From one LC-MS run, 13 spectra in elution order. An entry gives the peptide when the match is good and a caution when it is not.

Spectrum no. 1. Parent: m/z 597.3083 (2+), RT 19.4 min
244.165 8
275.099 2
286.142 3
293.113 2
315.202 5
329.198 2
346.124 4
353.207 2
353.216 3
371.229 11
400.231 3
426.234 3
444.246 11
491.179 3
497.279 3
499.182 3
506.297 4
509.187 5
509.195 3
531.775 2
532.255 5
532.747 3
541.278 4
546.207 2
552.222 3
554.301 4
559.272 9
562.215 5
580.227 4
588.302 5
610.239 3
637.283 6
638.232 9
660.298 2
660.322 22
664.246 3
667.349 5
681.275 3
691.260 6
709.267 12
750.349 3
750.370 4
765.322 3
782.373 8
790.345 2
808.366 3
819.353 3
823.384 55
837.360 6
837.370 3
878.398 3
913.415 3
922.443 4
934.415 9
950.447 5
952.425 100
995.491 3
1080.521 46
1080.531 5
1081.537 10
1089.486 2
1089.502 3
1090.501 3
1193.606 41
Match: LKQ(deam)YTDEAPK [99%]
Mods: deamidation on Q3; Theoretical neutral mass: 1192.5976 Da; Backbone bonds with an ion: 8 of 9; Organism: Chryseobacterium nematophagum; Neutral mass: 1192.602 Da
Matched peaks: 244.165 -> y2; 293.113 -> int. Q(deam)Y; 315.202 -> y3; 346.124 -> int. TDE; 353.216 -> b3-H2O; 371.229 -> b3; 426.234 -> y4-H2O; 444.246 -> y4; 509.187 -> int. Q(deam)YTD; 532.255 -> y9-NH3++; 559.272 -> y5; 588.302 -> p-H2O++; 660.322 -> y6; 750.370 -> b6; 823.384 -> y7; 934.415 -> y8-H2O; 950.447 -> b8; 952.425 -> y8; 1080.521 -> y9; 1193.606 -> p

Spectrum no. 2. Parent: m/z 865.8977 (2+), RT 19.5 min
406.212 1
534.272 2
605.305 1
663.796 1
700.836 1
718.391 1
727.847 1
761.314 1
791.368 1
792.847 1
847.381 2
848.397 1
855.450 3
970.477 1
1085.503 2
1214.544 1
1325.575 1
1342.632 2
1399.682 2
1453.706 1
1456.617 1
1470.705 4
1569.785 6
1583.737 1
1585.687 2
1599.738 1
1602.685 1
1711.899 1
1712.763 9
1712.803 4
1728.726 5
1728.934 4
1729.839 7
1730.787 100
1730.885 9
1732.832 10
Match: MQ(deam)QKEDDHLAQMQK [80%] / MQQ(deam)KEDDHLAQMQK [10%]
Neutral mass: 1729.781 Da
Matched peaks under the best match: 406.212 -> y3; 534.272 -> y4; 605.305 -> y5; 718.391 -> y6; 761.314 -> b6; 791.368 -> y13-H2O++; 792.847 -> b13++; 855.450 -> y7; 970.477 -> y8; 1085.503 -> y9; 1214.544 -> y10; 1325.575 -> b11; 1342.632 -> y11; 1456.617 -> b12; 1470.705 -> y12; 1599.738 -> y13; 1730.787 -> p

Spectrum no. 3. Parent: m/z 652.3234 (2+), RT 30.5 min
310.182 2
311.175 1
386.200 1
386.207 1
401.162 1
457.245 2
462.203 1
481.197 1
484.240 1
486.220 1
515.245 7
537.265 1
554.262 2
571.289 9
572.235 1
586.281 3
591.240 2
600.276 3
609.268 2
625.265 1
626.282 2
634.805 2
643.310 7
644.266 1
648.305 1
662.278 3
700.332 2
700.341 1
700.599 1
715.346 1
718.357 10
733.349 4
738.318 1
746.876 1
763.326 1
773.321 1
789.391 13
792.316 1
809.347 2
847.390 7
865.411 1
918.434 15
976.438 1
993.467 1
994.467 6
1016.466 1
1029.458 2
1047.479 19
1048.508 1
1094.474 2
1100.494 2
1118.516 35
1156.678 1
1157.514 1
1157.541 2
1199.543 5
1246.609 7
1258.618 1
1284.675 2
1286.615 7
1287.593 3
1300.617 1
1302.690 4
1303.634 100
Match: GKAEEAFNFYK [99%]
Mods: none; Theoretical neutral mass: 1302.6245 Da; Backbone bonds with an ion: 10 of 10; Neutral mass: 1302.632 Da
Matched peaks: 310.182 -> y2; 386.207 -> b4; 457.245 -> y3; 515.245 -> b5; 554.262 -> y4-NH3; 571.289 -> y4; 586.281 -> b6; 643.310 -> p-H2O++; 715.346 -> b7-H2O; 718.357 -> y5; 733.349 -> b7; 789.391 -> y6; 847.390 -> b8; 918.434 -> y7; 976.438 -> b9-H2O; 994.467 -> b9; 1029.458 -> y8-H2O; 1047.479 -> y8; 1100.494 -> y9-H2O; 1118.516 -> y9; 1157.514 -> b10; 1246.609 -> y10; 1303.634 -> p

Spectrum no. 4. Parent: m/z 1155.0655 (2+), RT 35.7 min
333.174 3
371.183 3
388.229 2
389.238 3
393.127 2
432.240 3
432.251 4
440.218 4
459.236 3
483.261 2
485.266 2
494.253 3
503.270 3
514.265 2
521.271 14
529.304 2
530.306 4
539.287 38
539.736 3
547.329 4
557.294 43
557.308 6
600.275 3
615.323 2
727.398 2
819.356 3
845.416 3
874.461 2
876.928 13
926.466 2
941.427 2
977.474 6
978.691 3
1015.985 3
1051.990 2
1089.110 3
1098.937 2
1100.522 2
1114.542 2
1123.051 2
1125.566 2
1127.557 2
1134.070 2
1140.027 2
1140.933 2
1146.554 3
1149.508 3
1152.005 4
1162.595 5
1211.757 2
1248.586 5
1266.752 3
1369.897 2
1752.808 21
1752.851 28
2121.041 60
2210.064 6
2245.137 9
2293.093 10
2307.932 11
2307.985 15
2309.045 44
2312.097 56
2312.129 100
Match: no confident match
Neutral mass: 2308.116 Da

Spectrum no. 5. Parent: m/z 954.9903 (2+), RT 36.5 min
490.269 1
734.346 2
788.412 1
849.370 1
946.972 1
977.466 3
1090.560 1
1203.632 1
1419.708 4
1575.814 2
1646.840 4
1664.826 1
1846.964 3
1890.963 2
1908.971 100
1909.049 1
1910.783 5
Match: YVAGVTDIIKN(deam)NSGDSVR [85%] / another sequence or form [15%]
Mods: deamidation on N11; Theoretical neutral mass: 1907.9589 Da; Backbone bonds with an ion: 8 of 17; Neutral mass: 1907.966 Da
Matched peaks: 490.269 -> b5; 734.346 -> y7; 788.412 -> y15++; 849.370 -> y8; 977.466 -> y9; 1090.560 -> y10; 1203.632 -> y11; 1419.708 -> y13; 1575.814 -> y15; 1646.840 -> y16; 1908.971 -> p

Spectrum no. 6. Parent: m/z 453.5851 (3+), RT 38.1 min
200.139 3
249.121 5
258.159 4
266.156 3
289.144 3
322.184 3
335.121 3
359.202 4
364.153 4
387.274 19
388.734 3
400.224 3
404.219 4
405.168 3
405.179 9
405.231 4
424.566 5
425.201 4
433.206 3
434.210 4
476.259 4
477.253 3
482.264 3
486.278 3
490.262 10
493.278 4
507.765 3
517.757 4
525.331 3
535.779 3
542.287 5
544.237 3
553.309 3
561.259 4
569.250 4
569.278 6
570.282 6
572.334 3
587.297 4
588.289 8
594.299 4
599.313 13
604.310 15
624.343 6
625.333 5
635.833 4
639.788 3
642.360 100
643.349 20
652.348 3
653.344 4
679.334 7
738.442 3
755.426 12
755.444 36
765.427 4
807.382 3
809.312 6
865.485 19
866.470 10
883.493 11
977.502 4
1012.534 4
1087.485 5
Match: AKFEQLAS(-h2o)DLVR [55%] / AKFEQLASD(-h2o)LVR [35%]
Organism: Chryseobacterium nematophagum; Neutral mass: 1357.733 Da
Matched peaks under the best match: 200.139 -> b2; 359.202 -> b6++; 387.274 -> y3; 405.179 -> int. FEQ; 476.259 -> b4; 553.309 -> y5-H2O; 604.310 -> b5; 624.343 -> y6-H2O; 625.333 -> y6-NH3; 635.833 -> y11-NH3++; 642.360 -> y6; 755.444 -> y7; 865.485 -> y8-H2O; 866.470 -> y8-NH3; 883.493 -> y8; 1012.534 -> y9

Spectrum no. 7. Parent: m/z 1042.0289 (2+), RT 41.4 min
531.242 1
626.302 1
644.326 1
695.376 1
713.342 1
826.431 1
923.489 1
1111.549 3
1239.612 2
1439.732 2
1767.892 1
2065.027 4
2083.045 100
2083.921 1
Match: VTDNTLSLQGMEVSMTTKK [90%]
Mods: none; Theoretical neutral mass: 2082.0337 Da; Backbone bonds with an ion: 7 of 18; Neutral mass: 2082.043 Da
Matched peaks: 531.242 -> b5; 644.326 -> b6; 695.376 -> y6; 713.342 -> b7-H2O; 826.431 -> b8-H2O; 923.489 -> y8; 1111.549 -> y10; 1239.612 -> y11; 1439.732 -> y13; 1767.892 -> y16; 2083.045 -> p

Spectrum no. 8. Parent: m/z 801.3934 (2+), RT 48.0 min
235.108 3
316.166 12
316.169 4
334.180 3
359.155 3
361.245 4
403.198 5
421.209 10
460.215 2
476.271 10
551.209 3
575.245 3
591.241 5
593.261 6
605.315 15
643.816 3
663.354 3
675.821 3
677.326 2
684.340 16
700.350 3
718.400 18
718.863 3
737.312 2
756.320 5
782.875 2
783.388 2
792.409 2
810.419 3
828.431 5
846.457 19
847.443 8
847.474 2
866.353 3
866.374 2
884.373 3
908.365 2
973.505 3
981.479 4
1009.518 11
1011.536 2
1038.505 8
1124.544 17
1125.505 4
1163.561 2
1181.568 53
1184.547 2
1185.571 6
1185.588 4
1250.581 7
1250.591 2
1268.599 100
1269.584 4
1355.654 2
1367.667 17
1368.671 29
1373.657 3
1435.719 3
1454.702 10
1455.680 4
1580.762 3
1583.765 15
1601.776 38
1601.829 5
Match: INSTFGGNFIDM(ox)LR selected as M+1 [95%]
Mods: oxidation on M12; Theoretical neutral mass: 1599.7715 Da; Backbone bonds with an ion: 8 of 13; Neutral mass: 1600.772 Da (M+1 peak)
Matched peaks: 643.816 -> y11++; 663.354 -> y5; 677.326 -> b7; 792.409 -> y6-H2O; 810.419 -> y6; 981.479 -> y8; 1038.505 -> y9; 1185.571 -> y10; 1268.599 -> y11-H2O; 1269.584 -> y11-NH3; 1355.654 -> y12-H2O; 1373.657 -> y12

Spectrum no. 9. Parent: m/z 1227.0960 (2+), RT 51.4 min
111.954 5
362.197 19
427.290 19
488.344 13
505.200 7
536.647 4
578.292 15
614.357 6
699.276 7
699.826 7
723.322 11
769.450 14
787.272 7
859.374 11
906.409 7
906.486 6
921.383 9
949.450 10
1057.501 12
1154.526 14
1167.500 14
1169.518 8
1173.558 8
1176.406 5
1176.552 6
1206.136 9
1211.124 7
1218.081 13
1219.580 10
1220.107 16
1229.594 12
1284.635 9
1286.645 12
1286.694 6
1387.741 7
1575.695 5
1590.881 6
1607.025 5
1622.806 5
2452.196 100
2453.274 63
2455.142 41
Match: FN(deam)NQMGEVFVLPQSELQENTK [35%] / FNNQ(deam)MGEVFVLPQSELQENTK [30%] / FNN(deam)QMGEVFVLPQSELQENTK [20%] / another sequence or form [15%]
Organism: Chryseobacterium nematophagum; Neutral mass: 2452.177 Da
Matched peaks under the best match: 362.197 -> y3; 505.200 -> b4; 1167.500 -> b10; 1173.558 -> y10; 1218.081 -> p-H2O++; 1286.645 -> y11; 1575.695 -> b14-NH3

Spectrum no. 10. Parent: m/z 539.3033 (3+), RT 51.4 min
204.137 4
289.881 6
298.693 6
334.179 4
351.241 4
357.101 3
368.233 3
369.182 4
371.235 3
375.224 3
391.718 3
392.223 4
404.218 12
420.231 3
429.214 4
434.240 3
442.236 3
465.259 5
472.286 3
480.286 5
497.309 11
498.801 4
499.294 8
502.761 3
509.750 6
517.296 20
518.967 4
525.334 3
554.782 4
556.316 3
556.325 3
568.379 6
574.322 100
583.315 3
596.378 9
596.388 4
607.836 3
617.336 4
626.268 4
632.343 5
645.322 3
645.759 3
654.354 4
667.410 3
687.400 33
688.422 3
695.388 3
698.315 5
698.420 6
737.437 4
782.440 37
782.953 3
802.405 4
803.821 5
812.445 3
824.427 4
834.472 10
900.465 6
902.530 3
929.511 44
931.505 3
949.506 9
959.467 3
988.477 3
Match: KAPVTVAN(deam)FIGLAEGK [90%]
Mods: deamidation on N8; Theoretical neutral mass: 1614.8981 Da; Backbone bonds with an ion: 9 of 15; Neutral mass: 1614.888 Da
Matched peaks: 204.137 -> y2; 298.693 -> b6++; 391.718 -> b8++; 404.218 -> y4; 465.259 -> b9++; 480.286 -> b5-NH3; 497.309 -> b5; 499.294 -> y5-H2O; 517.296 -> y5; 556.316 -> y6-H2O; 568.379 -> a6; 574.322 -> y6; 596.378 -> b6; 667.410 -> b7; 687.400 -> y7; 782.440 -> b8; 834.472 -> y8; 929.511 -> b9; 931.505 -> y9-H2O; 949.506 -> y9

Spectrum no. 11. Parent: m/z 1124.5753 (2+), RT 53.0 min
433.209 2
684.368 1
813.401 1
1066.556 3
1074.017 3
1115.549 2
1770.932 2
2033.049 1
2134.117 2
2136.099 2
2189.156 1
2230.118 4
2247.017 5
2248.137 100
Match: TNFN(deam)SFGVSVKPGLDYFLNK [40%] / TNFNSFGVSVKPGLDYFLNK selected as M+1 [10%] / TN(deam)FNSFGVSVKPGLDYFLNK [10%] / another sequence or form [40%]
Neutral mass: 2247.136 Da
Matched peaks under the best match: 684.368 -> y5; 1066.556 -> y9; 1115.549 -> p-H2O++; 1770.932 -> y16; 2033.049 -> y18; 2248.137 -> p

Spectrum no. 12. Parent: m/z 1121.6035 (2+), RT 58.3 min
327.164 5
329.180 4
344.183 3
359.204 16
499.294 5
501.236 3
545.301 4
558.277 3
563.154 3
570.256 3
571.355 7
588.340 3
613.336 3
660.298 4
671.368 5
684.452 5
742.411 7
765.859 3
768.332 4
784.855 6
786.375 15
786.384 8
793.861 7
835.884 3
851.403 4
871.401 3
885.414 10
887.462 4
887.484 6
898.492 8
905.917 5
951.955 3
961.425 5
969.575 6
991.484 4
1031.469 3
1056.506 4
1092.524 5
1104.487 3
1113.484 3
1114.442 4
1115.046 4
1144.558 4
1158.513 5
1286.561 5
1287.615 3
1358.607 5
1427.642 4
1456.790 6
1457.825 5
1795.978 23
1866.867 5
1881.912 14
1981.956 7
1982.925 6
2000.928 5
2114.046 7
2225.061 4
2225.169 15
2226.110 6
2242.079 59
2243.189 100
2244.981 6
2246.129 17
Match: AFDLPNGAPYNLQ(deam)GVIIVPSR [65%] / another sequence or form [35%]
Neutral mass: 2241.192 Da
Matched peaks: 359.204 -> y3; 571.355 -> y5; 671.368 -> y12-H2O++; 684.452 -> y6; 786.375 -> b8; 898.492 -> y17++; 969.575 -> y9; 1456.790 -> y13; 1795.978 -> y17

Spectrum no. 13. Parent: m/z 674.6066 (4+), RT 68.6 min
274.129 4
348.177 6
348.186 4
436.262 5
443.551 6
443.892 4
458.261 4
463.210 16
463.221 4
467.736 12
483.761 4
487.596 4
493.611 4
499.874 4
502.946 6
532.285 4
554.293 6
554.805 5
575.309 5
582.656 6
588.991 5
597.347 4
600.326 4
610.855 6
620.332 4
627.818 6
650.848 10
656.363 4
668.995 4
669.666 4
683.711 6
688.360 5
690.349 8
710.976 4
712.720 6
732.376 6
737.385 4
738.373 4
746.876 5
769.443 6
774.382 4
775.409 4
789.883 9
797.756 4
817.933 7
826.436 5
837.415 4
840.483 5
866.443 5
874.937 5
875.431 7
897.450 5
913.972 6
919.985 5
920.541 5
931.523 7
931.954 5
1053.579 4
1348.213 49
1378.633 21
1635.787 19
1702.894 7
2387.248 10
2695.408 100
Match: VAHKHHFHILFHEKPFAGVN(deam)GSGK [85%] / another sequence or form [15%]
Mods: deamidation on N20; Theoretical neutral mass: 2694.3932 Da; Backbone bonds with an ion: 10 of 23; Neutral mass: 2694.397 Da
Matched peaks: 348.186 -> y4; 436.262 -> b4; 443.551 -> y13+++; 463.210 -> y5; 467.736 -> y10++; 554.293 -> b9++; 610.855 -> b10++; 620.332 -> b15+++; 690.349 -> y8; 738.373 -> y14++; 837.415 -> y9; 919.985 -> y17++; 2387.248 -> b21-H2O; 2695.408 -> p

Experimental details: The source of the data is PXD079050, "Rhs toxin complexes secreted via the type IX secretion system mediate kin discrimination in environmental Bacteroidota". This sample is of Chryseobacterium nematophagum origin. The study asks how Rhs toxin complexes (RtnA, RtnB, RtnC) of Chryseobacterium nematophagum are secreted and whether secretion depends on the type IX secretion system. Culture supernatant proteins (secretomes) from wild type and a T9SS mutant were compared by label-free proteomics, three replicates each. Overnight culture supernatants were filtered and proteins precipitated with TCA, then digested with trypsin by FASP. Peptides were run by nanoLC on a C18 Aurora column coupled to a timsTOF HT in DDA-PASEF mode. Sample details: material: culture supernatant (secreted proteins); time: overnight culture; extract: TCA precipitation. Digestion protease: trypsin. The instrument used was timsTOF HT.